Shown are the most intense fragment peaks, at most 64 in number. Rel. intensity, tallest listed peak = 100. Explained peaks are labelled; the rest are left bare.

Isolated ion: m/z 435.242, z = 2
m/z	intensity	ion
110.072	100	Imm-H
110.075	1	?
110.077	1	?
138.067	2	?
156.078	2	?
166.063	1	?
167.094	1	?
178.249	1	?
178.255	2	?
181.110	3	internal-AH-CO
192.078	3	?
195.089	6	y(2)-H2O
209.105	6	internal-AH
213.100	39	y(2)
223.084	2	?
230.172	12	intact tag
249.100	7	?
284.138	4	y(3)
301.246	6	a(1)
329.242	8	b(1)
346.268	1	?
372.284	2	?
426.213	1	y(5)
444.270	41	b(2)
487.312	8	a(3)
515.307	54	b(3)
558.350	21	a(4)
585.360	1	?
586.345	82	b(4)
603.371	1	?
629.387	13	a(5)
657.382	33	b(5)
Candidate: [TMT6plex]-VDAAAHG
ID confidence: fairly confident
Alternatives: -
Modified residues: a TMT 6/10/11-plex tag on the N-terminus; Calculated monoisotopic mass: 868.4606 Da; Share of listed intensity explained: 94%; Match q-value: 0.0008; Source protein: Uncharacterized protein (Dhaf_3720, B8FRH6); Residues: 41-47; Taxon: Desulfitobacterium hafniense; Termini: one end was not made by the enzyme

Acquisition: The sample derives from Desulfitobacterium hafniense DCB-2. Conditions of this sample: strain: DCB-2; material: cells; extract: OFF-Gel peptide fraction; fraction: 04. Proteins were subjected to digestion with trypsin. Fragmentation: HCD; instrument: Orbitrap Fusion Lumos.